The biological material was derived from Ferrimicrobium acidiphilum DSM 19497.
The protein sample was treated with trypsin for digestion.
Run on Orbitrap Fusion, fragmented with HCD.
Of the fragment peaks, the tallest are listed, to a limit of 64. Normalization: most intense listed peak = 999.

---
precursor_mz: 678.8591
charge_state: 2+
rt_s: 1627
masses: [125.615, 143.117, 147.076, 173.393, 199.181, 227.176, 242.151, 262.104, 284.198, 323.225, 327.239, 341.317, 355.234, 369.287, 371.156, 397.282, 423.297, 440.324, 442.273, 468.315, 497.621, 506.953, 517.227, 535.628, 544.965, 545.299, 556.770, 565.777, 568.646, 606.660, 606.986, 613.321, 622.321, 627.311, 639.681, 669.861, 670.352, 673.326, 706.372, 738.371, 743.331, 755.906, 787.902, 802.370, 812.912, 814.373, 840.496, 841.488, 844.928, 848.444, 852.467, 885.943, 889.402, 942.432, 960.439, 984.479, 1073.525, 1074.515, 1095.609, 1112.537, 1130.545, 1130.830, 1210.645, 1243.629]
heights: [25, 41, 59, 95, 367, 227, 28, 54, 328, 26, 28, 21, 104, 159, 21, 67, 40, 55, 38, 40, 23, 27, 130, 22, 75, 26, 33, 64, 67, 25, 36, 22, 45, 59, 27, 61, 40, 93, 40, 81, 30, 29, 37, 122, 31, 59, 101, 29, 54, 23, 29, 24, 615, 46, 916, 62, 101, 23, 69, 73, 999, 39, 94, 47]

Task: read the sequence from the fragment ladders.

The precursor, m/z 678.8591 with charge state 2+, has neutral mass 1355.704 Da.

y-ion series, C-terminus onward, starting at 19.018 (water plus a proton):
y1 147.076: +128.058 = Q
y2 262.104: +115.028 = D
y? 517.227: +255.123 = an unread stretch
y? 673.326: +156.099 = R
y? 802.370: +129.044 = E
y? 889.402: +87.032 = S
y? 960.439: +71.037 = A
y? 1073.525: +113.086 = L/I
y? 1130.545: +57.020 = G
y? 1243.629: +113.084 = L/I
Taking the last y ion from MH+ leaves 113.08 = L/I

For the b series, read from the N-terminus and start from a proton (1.007):
b2 227.176: +226.169 = a mass that would fit L/I + L/I
b3 284.198: +57.022 = G
b4 397.282: +113.084 = L/I
b5 468.315: +71.033 = A
b? 840.496: +372.181 = an unread stretch
b? 1095.609: +255.113 = an unread stretch
b? 1210.645: +115.036 = D
(MH+ - H2O) less the final b ion: 128.06 = Q

From these steps alone: LLGLASER[255.113]DQ. Mass does not tell L from I, so L stands for either.

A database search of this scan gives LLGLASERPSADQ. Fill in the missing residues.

The gap of 255.113 is PSA, calculated 255.122.
Peptide mass: 1355.704 Da (calculated).

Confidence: firm, 99%
Assignments: 1130.545 [y11], 960.439 [y9], 889.402 [y8], 199.181 [a2], 284.198 [b3], 227.176 [b2], 369.287 [a4], 517.227 [y5], 802.370 [y7], 355.234 [LGLA internal], 840.496 [b8], 1073.525 [y10], 1210.645 [b12], 673.326 [y6], 1112.537 [y11-H2O], 1095.609 [b11], 397.282 [b4], 565.777 [y11²⁺], 669.861 [precursor-H2O²⁺], 147.076 [y1], 440.324 [a5], 262.104 [y2], 1243.629 [y12], 942.432 [y9-H2O], 622.321 [y12²⁺], 670.352 [precursor-NH3²⁺], 468.315 [b5], 556.770 [y11-H2O²⁺], 242.151 [GLA internal], 371.156 [PSAD internal]